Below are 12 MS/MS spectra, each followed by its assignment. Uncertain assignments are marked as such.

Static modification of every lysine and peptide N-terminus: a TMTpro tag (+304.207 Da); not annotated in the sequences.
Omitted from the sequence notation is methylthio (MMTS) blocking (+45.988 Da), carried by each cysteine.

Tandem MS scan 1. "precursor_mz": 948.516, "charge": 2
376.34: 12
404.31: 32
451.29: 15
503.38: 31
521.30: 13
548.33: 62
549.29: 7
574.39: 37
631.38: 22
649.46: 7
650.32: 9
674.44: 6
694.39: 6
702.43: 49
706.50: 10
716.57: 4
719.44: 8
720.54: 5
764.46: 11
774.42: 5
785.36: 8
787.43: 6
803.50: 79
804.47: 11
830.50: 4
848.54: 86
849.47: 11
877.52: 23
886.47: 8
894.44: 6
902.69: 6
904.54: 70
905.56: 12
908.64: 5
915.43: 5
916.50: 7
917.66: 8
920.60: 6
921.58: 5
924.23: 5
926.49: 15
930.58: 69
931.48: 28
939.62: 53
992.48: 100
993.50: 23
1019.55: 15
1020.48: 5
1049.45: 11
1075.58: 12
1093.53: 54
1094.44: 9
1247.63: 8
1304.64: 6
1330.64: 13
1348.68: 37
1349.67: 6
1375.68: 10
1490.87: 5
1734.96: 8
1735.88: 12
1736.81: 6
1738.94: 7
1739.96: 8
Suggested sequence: TDENIDTPGTPK
Certainty: 99%
Not ruled out: none
Elemental formula: C69[13C]14H136N16[15N]4O29; Theoretical neutral mass: 1895.0133 Da; Backbone bonds with an ion: 11 of 11; From protein: Aftiphilin (AFTPH, Q6ULP2); Organism: Homo sapiens; Order not fixed by the main ion series: none
Peak assignments: 451.29: y_1, 503.38: b_2-H2O, 521.30: b_2, 548.33: y_2, 549.29: y_2 M+1, 631.38: y_3-H2O, 649.46: y_3, 650.32: b_3, 706.50: y_4, 764.46: b_4, 803.50: y_5, 804.47: y_5 M+1, 877.52: b_5, 886.47: y_6-H2O, 904.54: y_6, 905.56: y_6 M+1, 939.62: p-H2O^2, 992.48: b_6, 993.50: b_6 M+1, 1019.55: y_7, 1020.48: y_7 M+1, 1075.58: b_7-H2O, 1093.53: b_7, 1094.44: b_7 M+1, 1247.63: b_9, 1330.64: b_10-H2O, 1348.68: b_10, 1349.67: b_10 M+1, 1375.68: y_10, 1490.87: y_11

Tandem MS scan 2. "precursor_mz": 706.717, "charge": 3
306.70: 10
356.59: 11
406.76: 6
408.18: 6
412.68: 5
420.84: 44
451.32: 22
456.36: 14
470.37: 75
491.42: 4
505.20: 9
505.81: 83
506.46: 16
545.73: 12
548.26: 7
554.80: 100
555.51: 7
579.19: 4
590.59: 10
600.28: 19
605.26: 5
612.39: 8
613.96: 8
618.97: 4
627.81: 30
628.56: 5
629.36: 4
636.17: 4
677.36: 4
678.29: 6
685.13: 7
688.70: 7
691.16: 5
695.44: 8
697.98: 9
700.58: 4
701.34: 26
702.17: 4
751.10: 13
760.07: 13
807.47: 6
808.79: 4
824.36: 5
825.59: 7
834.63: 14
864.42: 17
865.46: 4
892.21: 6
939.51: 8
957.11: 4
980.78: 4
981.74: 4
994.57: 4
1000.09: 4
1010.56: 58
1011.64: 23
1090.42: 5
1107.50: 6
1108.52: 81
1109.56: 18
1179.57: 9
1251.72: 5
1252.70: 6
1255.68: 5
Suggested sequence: VAHVEVAPFYTCK
Certainty: 99%
Not ruled out: none
Elemental formula: C85[13C]14H154N18[15N]4O24S2; Theoretical neutral mass: 2117.1299 Da; Backbone bonds with an ion: 10 of 12; From protein: Solute carrier family 53 member 1 (XPR1, Q9UBH6); Organism: Homo sapiens; Order not fixed by the main ion series: V1-H3
Peak assignments: 306.70: b_3^2, 356.59: b_4^2, 420.84: b_5^2, 451.32: y_1, 470.37: b_6^2, 505.81: b_7^2, 554.80: y_6^2 or b_8^2, 590.59: y_7^2, 600.28: y_2, 612.39: b_3, 627.81: b_9^2, 701.34: y_3, 702.17: y_3 M+1, 751.10: b_11-H2O^2, 760.07: b_11^2, 834.63: b_12^2, 864.42: y_4, 865.46: y_4 M+1, 939.51: b_6, 1010.56: b_7, 1011.64: b_7 M+1, 1107.50: b_8, 1108.52: y_6, 1109.56: y_6 M+1, 1179.57: y_7

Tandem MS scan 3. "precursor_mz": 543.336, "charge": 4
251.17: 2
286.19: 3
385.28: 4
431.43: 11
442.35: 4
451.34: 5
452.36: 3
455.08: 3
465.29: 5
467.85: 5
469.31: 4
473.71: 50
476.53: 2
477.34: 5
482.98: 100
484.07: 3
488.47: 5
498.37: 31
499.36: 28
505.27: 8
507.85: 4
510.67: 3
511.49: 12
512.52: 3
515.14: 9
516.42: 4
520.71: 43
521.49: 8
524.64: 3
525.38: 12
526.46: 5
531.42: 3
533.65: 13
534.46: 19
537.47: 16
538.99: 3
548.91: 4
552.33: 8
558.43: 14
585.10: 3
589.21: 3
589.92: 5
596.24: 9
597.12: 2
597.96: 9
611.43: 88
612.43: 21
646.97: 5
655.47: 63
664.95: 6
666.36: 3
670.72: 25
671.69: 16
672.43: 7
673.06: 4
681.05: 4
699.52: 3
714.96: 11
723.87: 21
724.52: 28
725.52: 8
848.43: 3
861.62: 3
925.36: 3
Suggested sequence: ISKEQDHIIIIPR
Certainty: 99%
Not ruled out: none
Elemental formula: C86[13C]14H170N22[15N]4O26; Theoretical neutral mass: 2169.3131 Da; Backbone bonds with an ion: 7 of 12; From protein: Gamma-adducin (ADD3, Q9UEY8); Organism: Homo sapiens; Order not fixed by the main ion series: I1-S2, K3-Q5, I11-R13
Peak assignments: 385.28: y_3, 431.43: y_7^2, 482.98: b_7^3, 498.37: y_4, 505.27: b_2, 520.71: b_8^3, 558.43: b_9^3, 596.24: b_10^3, 597.96: b_5^2, 611.43: y_5, 612.43: y_5 M+1, 655.47: b_6^2, 714.96: b_7-H2O^2, 723.87: b_7^2, 724.52: y_6, 725.52: y_6 M+1, 861.62: y_7

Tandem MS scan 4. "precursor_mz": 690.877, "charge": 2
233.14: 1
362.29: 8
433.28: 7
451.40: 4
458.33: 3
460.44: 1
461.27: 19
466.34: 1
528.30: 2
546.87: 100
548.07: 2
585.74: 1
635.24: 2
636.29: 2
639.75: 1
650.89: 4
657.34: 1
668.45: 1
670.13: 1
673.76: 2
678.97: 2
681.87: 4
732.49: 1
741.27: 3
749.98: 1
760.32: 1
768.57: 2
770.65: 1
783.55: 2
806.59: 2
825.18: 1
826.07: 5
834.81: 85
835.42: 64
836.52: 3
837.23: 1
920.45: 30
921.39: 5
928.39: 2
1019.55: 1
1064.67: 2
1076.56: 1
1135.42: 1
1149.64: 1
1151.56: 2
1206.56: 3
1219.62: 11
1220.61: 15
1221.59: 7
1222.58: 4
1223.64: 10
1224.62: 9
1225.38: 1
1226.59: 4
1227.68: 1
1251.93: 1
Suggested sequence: GVPPLFCAAR
Certainty: 90%
Not ruled out: none
Elemental formula: C56[13C]7H102N14[15N]2O14S2; Theoretical neutral mass: 1379.7378 Da; Backbone bonds with an ion: 5 of 9; From protein: Protein TANC1 (TANC1, Q9C0D5); Organism: Homo sapiens; Order not fixed by the main ion series: P3-L5, F6-C7
Peak assignments: 362.29: b_1, 433.28: a_2, 461.27: b_2, 681.87: p-H2O^2, 768.57: b_5, 920.45: y_8, 921.39: y_8 M+1, 1064.67: b_7, 1206.56: b_9

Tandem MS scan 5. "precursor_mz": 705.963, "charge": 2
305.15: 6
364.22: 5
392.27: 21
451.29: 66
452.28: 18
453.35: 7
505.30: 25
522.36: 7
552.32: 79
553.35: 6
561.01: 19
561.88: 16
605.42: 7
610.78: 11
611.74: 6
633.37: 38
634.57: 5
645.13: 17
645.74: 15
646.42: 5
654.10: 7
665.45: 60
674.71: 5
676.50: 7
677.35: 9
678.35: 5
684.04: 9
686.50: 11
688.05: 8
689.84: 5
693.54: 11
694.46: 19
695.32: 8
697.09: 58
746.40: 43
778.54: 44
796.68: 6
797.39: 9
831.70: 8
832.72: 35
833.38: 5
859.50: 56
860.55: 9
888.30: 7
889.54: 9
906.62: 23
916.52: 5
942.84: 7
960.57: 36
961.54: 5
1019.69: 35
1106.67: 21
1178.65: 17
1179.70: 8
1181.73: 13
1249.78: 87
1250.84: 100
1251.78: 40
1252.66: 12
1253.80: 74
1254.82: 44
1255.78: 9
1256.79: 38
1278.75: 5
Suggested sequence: SLQLLTK
Certainty: 95%
Not ruled out: none
Elemental formula: C52[13C]14H117N11[15N]4O17; Theoretical neutral mass: 1409.9103 Da; Backbone bonds with an ion: 6 of 6; Order not fixed by the main ion series: none
Peak assignments: 364.22: a_1, 392.27: b_1, 451.29: y_1, 452.28: y_1 M+1, 505.30: b_2, 552.32: y_2, 553.35: y_2 M+1, 605.42: a_3, 633.37: b_3, 634.57: b_3 M+1, 665.45: y_3, 697.09: p-H2O^2, 746.40: b_4, 778.54: y_4, 859.50: b_5, 860.55: b_5 M+1, 889.54: y_5-NH3, 906.62: y_5, 960.57: b_6, 961.54: b_6 M+1, 1019.69: y_6

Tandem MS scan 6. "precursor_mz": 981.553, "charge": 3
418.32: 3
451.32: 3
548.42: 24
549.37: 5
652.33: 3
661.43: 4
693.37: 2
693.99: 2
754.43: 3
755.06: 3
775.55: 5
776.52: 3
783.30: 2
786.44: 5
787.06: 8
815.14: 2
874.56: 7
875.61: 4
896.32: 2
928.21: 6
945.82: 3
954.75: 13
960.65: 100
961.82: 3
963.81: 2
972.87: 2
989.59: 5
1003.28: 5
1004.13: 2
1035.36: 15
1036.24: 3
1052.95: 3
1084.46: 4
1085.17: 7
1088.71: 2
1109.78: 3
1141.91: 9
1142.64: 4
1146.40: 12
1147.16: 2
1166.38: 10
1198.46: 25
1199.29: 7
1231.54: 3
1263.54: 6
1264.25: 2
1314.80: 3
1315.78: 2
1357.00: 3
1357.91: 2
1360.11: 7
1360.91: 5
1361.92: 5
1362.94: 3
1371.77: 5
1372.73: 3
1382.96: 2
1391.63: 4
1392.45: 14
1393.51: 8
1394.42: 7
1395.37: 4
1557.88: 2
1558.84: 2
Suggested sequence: ISM[+15.9949]PGFKGEGPEVDVNLPK
Certainty: 99%
Not ruled out: none
Elemental formula: C114[13C]21H219N25[15N]6O38S; Theoretical neutral mass: 2941.6405 Da; Backbone bonds with an ion: 12 of 18; From protein: Neuroblast differentiation-associated protein AHNAK (AHNAK, Q09666); Organism: Homo sapiens; Order not fixed by the main ion series: S2-M3, P4-K7, G8-E9, P11-E12
Peak assignments: 418.32: b_1, 451.32: y_1, 548.42: y_2, 549.37: y_2 M+1, 652.33: b_3, 661.43: y_3, 693.37: b_7^2, 775.55: y_4, 776.52: y_4 M+1, 786.44: b_9^2, 815.14: b_10^2, 874.56: y_5, 875.61: y_5 M+1, 928.21: b_12^2, 989.59: y_6, 1035.36: b_14^2, 1088.71: y_7, 1141.91: b_16^2, 1146.40: y_16^2, 1198.46: b_17^2, 1314.80: y_9, 1315.78: y_9 M+1, 1371.77: y_10, 1372.73: y_10 M+1, 1557.88: y_12, 1558.84: y_12 M+1

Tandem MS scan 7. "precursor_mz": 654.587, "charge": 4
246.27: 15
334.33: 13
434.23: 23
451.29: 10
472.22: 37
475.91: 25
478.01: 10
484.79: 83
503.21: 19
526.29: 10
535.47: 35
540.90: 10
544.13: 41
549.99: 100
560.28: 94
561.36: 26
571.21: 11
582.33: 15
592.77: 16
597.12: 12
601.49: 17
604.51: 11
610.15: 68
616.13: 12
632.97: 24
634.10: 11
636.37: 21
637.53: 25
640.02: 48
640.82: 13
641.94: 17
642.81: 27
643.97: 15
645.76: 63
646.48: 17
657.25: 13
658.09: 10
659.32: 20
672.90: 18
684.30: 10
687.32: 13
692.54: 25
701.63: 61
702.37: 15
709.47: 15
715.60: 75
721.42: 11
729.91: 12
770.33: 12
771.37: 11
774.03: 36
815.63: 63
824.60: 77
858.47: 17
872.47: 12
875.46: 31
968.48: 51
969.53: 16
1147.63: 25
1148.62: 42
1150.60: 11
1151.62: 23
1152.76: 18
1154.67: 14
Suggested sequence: SSPVNNHHSPGQTPTLGQPEAR
Certainty: 99%
Not ruled out: none
Elemental formula: C104[13C]7H176N34[15N]2O37; Theoretical neutral mass: 2614.3173 Da; Backbone bonds with an ion: 7 of 21; Order not fixed by the main ion series: S1-S9, P10-Q12, P14-T15, G17-Q18, P19-E20, A21-R22
Peak assignments: 246.27: y_2, 451.29: a_2, 472.22: y_4, 484.79: y_9^2, 535.47: y_10^2, 549.99: b_13^3, 582.33: y_5-H2O or b_14^3, 616.13: b_15^3, 632.97: b_9^2, 657.25: y_6, 715.60: b_18^3, 770.33: y_7, 774.03: b_12^2, 815.63: b_13-H2O^2, 824.60: b_13^2, 968.48: y_9, 969.53: y_9 M+1

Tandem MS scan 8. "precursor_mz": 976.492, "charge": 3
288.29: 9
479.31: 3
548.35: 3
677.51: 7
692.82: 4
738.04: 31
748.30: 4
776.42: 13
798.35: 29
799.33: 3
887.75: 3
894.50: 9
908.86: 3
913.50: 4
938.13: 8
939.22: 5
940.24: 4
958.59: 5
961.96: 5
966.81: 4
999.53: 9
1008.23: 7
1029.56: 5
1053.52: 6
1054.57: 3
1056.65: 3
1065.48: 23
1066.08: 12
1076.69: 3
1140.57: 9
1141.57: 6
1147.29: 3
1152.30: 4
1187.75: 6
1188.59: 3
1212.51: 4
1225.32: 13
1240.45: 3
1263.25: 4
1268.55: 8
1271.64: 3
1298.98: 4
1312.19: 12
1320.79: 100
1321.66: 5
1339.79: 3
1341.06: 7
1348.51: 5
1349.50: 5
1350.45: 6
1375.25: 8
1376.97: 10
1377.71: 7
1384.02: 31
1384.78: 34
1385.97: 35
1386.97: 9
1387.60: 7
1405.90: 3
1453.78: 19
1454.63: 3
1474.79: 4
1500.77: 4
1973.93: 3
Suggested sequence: SSPTVYNSPTDKEDYMTDLR
Certainty: 99%
Not ruled out: none
Elemental formula: C114[13C]14H201N27[15N]4O44S; Theoretical neutral mass: 2926.4515 Da; Backbone bonds with an ion: 14 of 19; From protein: Transmembrane protein 209 (TMEM209, Q96SK2); Organism: Homo sapiens; Order not fixed by the main ion series: P3-T4, Y6-N7, P9-D11, K12-E13
Peak assignments: 288.29: y_2, 479.31: b_2, 548.35: a_3, 677.51: b_4, 738.04: y_9^2, 776.42: b_5, 798.35: y_6, 799.33: y_6 M+1, 894.50: y_12^2, 913.50: y_7, 938.13: y_13^2, 1008.23: b_13^2, 1053.52: b_7, 1054.57: b_7 M+1, 1056.65: b_14-H2O^2, 1065.48: b_14^2, 1076.69: y_15^2, 1140.57: b_8, 1141.57: b_8 M+1, 1147.29: b_15^2, 1212.51: b_16^2, 1225.32: y_18^2, 1263.25: b_17^2, 1268.55: y_19^2, 1320.79: b_18^2, 1376.97: b_19^2, 1453.78: b_11, 1454.63: b_11 M+1, 1474.79: y_9

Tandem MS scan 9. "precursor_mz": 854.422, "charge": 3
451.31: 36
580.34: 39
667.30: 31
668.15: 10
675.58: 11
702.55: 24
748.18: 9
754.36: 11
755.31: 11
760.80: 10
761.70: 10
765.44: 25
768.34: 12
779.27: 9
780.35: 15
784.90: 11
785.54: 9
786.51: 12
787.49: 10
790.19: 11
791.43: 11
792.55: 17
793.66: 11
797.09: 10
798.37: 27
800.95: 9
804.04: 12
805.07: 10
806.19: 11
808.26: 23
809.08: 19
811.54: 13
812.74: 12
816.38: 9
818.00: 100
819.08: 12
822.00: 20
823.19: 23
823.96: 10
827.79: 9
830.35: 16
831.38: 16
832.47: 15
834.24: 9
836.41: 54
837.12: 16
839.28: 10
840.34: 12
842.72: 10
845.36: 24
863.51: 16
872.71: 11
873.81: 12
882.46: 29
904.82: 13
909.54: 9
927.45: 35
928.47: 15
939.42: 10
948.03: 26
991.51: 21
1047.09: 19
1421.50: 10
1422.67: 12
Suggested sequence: AVEEEEEETANVEMSEK
Certainty: 90%
Not ruled out: none
Elemental formula: C94[13C]14H175N21[15N]4O43S; Theoretical neutral mass: 2560.2347 Da; Backbone bonds with an ion: 7 of 16; From protein: Microtubule-associated protein 1A (MAP1A, P78559); Organism: Homo sapiens; Order not fixed by the main ion series: A1-E6, E7-N11
Peak assignments: 451.31: y_1, 580.34: y_2, 667.30: y_3, 668.15: y_3 M+1, 768.34: b_11^2, 798.37: y_4, 818.00: b_12^2, 882.46: b_13^2, 927.45: y_5, 928.47: y_5 M+1, 948.03: b_14^2, 991.51: b_6, 1047.09: b_16-H2O^2

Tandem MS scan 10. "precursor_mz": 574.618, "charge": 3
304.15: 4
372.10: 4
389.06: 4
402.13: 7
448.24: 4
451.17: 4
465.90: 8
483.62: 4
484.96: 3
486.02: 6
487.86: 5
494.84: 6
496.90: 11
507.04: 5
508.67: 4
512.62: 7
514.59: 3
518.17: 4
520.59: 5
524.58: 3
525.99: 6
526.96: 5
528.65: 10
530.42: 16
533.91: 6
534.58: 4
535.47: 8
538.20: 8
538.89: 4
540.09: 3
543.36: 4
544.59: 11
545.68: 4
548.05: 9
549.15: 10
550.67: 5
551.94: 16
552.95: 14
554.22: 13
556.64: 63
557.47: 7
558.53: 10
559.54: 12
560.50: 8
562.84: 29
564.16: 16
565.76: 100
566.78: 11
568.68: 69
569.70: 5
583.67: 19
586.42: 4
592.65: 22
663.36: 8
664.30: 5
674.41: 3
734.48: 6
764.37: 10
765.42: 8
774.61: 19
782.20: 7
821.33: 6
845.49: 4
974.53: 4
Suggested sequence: QATESHTSQGTDR
Certainty: 95%
Not ruled out: none
Elemental formula: C62[13C]7H113N21[15N]2O28; Theoretical neutral mass: 1720.8301 Da; Backbone bonds with an ion: 7 of 12; From protein: Protein SPT2 homolog (SPTY2D1, Q68D10); Organism: Homo sapiens; Order not fixed by the main ion series: Q1-T3, S8-Q9, G10-D12
Peak assignments: 448.24: y_4, 451.17: y_8^2, 494.84: y_9^2, 530.42: b_7^2, 559.54: y_10^2, 568.68: p-H2O^3, 663.36: y_6, 734.48: b_4, 764.37: y_7, 774.61: b_12^2, 821.33: b_5

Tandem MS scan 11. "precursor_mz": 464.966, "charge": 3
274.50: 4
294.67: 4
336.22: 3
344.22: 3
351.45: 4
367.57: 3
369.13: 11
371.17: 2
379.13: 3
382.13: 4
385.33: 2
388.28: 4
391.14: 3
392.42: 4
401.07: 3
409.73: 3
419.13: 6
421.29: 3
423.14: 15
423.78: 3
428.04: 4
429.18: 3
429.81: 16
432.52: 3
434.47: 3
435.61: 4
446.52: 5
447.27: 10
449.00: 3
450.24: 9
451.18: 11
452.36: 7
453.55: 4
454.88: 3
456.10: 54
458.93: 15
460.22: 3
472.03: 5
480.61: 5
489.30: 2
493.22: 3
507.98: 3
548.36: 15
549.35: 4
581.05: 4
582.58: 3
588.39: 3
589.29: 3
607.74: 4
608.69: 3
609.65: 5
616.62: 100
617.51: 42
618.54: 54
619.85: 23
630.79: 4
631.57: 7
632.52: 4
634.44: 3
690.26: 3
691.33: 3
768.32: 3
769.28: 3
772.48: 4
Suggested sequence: STPVRPK
Certainty: 80%
Not ruled out: something else - 20%
Peak assignments: 423.14: b_5^2, 451.18: y_1 or y_5^2, 458.93: p-H2O^3, 493.22: b_2, 548.36: y_2, 549.35: y_2 M+1

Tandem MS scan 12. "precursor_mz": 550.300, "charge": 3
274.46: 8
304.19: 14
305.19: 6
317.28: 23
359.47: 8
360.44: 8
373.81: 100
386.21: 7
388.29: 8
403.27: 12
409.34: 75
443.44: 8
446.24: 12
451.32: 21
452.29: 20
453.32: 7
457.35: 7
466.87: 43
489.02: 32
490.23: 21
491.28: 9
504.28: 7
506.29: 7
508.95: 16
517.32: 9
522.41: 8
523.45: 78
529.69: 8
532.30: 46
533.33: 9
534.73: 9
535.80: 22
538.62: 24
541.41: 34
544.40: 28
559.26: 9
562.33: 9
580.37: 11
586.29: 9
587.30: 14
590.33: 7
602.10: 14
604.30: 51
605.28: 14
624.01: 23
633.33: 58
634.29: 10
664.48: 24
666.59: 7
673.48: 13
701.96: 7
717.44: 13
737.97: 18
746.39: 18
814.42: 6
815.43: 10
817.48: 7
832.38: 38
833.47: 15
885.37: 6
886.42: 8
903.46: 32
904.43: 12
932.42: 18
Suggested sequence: EQALADLNSVER
Certainty: 99%
Not ruled out: none
Elemental formula: C63[13C]7H118N18[15N]2O25; Theoretical neutral mass: 1647.8753 Da; Backbone bonds with an ion: 10 of 11; From protein: Transforming acidic coiled-coil-containing protein 1 (TACC1, O75410); Organism: Homo sapiens; Order not fixed by the main ion series: E1-Q2
Peak assignments: 304.19: y_2, 359.47: y_6^2, 373.81: b_4^2, 386.21: y_3-NH3, 403.27: y_3, 409.34: b_5^2, 466.87: b_6^2, 490.23: y_4, 491.28: y_4 M+1, 508.95: y_9^2, 523.45: b_7^2, 562.33: b_2, 580.37: b_8^2, 586.29: y_5-H2O, 587.30: y_5-NH3, 604.30: y_5, 624.01: b_9^2, 633.33: b_3, 634.29: b_3 M+1, 664.48: b_10-H2O^2, 673.48: b_10^2, 717.44: y_6, 737.97: b_11^2, 746.39: b_4, 814.42: y_7-H2O, 817.48: b_5, 832.38: y_7, 833.47: y_7 M+1, 885.37: y_8-H2O, 886.42: y_8-NH3, 903.46: y_8, 904.43: y_8 M+1, 932.42: b_6

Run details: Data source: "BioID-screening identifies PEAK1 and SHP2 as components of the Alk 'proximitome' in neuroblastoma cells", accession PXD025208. Organism: Homo sapiens. The study used BioID proximity labelling to identify proteins near the receptor tyrosine kinase ALK in neuroblastoma cells. Cells expressing inducible ALK-BirA* fusions were stimulated with ALKAL ligands with or without the ALK inhibitor lorlatinib. Biotinylated proteins were pulled down and quantified by TMT multiplexing. For digestion, trypsin was used. Peptides were fragmented with CID and the spectra were recorded on Orbitrap Fusion Lumos. MS2 resolution: low (0.5 m/z tolerance).